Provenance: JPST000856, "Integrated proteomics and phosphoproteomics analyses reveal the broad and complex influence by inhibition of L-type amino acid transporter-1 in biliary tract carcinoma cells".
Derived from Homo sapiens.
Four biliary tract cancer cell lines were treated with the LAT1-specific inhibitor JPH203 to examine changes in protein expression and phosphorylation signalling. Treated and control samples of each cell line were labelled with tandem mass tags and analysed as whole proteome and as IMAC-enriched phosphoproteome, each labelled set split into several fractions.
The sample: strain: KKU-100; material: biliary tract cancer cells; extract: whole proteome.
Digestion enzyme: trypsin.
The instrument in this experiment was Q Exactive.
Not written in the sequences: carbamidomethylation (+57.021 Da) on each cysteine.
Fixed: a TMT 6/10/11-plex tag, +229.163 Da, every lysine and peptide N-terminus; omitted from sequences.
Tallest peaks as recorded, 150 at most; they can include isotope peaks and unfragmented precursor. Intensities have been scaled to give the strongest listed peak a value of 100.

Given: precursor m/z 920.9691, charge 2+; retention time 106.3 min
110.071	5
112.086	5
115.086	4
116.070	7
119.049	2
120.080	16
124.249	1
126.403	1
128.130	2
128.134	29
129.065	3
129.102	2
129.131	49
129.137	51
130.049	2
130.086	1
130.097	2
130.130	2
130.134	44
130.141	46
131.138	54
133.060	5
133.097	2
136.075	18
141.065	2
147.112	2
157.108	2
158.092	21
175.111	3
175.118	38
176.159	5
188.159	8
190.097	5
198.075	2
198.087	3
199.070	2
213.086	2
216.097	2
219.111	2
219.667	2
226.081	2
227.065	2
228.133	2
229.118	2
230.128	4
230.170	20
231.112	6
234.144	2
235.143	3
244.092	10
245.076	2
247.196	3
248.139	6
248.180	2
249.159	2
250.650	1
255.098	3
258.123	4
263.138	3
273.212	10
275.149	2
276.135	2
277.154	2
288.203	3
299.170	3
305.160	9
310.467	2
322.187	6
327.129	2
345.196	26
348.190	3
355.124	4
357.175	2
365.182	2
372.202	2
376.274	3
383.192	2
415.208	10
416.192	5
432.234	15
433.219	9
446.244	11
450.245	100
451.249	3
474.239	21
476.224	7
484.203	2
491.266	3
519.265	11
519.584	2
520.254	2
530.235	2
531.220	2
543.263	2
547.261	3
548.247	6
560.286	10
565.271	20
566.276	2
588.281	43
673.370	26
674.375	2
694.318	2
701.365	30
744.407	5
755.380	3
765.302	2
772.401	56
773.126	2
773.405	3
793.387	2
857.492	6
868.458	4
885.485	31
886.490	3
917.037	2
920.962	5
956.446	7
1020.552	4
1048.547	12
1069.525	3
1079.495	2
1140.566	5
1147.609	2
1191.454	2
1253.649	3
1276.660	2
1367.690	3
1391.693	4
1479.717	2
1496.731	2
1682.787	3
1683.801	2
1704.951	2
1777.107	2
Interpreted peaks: 450.245 = y3, 772.401 = b5, 131.138 = tag reporter, 129.137 = tag reporter, 129.131 = tag reporter, 130.141 = tag reporter, 130.134 = tag reporter, 588.281 = b3, 175.118 = y1, 885.485 = b6, 701.365 = b4, 128.134 = tag reporter, 345.196 = b1, 673.370 = a4, 158.092 = y1-17, 474.239 = b2, 565.271 = y4, 230.170 = intact tag, 136.075 = imm(Y), 120.080 = imm(F), 432.234 = y3-18, 1048.547 = b7, 446.244 = a2, 244.092 = internal EN, 560.286 = a3, 305.160 = y2-17, 433.219 = y3-17, 956.446 = y7, 548.247 = y4-17, 857.492 = a6, 248.139 = internal QF-28, 322.187 = y2, 112.086 = imm(R-17), 1140.566 = y9, 744.407 = a5, 920.962 = parent(2+), 1020.552 = a7, 868.458 = b6-17, 1391.693 = b10, 886.490 = b6 M+1, 547.261 = y4-18, 451.249 = y3 M+1, 299.170 = internal NLA, 235.143 = internal YV-28, 348.190 = internal ALY, 1253.649 = y10, 773.405 = b5 M+1, 263.138 = internal YV, 1367.690 = y11, 1069.525 = y8, 755.380 = b5-17, 226.081 = internal EN-18, 1496.731 = y12, 1147.609 = b8, 227.065 = internal EN[Deamidated]-18, 277.154 = internal LY, 229.118 = internal VE, 128.130 = tag reporter, 216.097 = internal EN-28, 130.130 = tag reporter, 793.387 = y6, 694.318 = y5, 674.375 = a4 M+1, 1276.660 = b9, 245.076 = internal EN[Deamidated], 566.276 = y4 M+1, 249.159 = internal LY-28, 1479.717 = y12-17, 276.135 = internal QF, 228.133 = internal NL, 157.108 = y1-18, 357.175 = internal ENL
Candidates, best first:
  DENLALYVEN[Deamidated]QFR, 99%
PTMs: deamidation on N10; Precursor error: +1.7 ppm; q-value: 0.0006; Order not fixed by the main ion series: none